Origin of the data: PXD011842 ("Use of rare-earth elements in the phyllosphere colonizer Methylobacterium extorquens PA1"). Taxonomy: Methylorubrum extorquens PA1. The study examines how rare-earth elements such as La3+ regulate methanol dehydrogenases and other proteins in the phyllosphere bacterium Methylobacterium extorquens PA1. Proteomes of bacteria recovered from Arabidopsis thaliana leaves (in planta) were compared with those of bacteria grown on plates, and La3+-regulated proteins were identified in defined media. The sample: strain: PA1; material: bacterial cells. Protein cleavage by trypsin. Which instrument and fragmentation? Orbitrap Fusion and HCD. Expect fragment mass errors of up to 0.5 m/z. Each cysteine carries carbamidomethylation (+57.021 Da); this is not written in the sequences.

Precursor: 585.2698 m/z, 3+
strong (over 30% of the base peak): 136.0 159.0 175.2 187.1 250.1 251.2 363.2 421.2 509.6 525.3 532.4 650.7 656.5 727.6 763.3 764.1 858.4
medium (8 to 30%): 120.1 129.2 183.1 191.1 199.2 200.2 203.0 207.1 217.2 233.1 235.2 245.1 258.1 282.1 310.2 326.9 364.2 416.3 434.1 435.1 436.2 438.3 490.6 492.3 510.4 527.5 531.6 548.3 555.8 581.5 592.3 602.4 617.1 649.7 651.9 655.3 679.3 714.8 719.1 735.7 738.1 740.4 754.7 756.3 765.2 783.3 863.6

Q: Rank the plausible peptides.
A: DAAYAQYLMAMSQYK
Posterior probability: 99%

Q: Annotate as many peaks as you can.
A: y2 +YK at 310.2; y3 +Q at 438.3; y4 +S at 525.3; y5 +M at 656.5; y6 +A at 727.6; y7 +M at 858.4; b2 +DA at 187.1; b3 +A at 258.1; b4 +Y at 421.2; b5 +A at 492.3; b7 +QY at 783.3; y1-H2O at 129.2; a6 at 592.3; Imm-Y at 136.0

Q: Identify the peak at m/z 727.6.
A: Identity of m/z 727.6: y6 - the last 6 residues (AMSQYK), charge 1+.

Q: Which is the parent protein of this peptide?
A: Outer membrane protein assembly factor BamD (bamD, A0A2N9AQJ1), residues 120 to 134.